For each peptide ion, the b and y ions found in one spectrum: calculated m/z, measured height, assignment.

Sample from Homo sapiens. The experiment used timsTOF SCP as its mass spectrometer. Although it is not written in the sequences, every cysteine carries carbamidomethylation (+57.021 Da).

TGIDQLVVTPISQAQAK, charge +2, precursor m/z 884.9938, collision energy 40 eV
417.246 77 y4
515.246 64 b5
628.330 76 b6
632.336 46 y6
727.398 45 b7
842.473 100 y8
927.515 70 b9
943.521 8 y9
1042.589 61 y10

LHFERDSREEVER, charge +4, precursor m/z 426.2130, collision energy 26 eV
251.150 65 b2
304.162 99 y2
342.185 76 b5(2+)
403.230 99 y3
452.728 100 y7(2+)
510.241 93 y8(2+)
532.273 68 y4
652.813 64 y10(2+)
661.315 84 y5

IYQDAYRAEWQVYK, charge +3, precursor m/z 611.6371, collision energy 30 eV
277.155 32 b2
310.176 32 y2
405.213 53 b3
409.245 14 y3
537.303 27 y4
540.285 14 y8(2+)
555.764 14 b9(2+)
621.817 37 y9(2+)
657.336 25 y10(2+)
714.849 24 y11(2+)
723.382 22 y5
778.878 53 y12(2+)
843.899 13 b13(2+)
860.410 100 y13(2+)
923.462 20 y7
1079.563 20 y8

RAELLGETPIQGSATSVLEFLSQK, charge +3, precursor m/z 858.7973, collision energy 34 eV
275.171 76 y2
362.203 100 y3
475.287 42 y4
484.264 99 b9(2+)
583.356 48 b5
604.835 64 b11(2+)
622.356 71 y5
633.346 58 b12(2+)
655.354 73 y12(2+)
676.862 75 b13(2+)
683.864 56 y13(2+)
712.381 52 b14(2+)
751.398 50 y6
762.904 70 b15(2+)
769.420 87 b7
806.420 91 b16(2+)
852.962 64 y16(2+)
855.955 75 b17(2+)
864.483 47 y7
870.468 53 b8
903.486 66 y17(2+)
912.497 45 b18(2+)
963.551 18 y8
1080.605 73 b10
1151.631 65 y10
1366.721 38 y13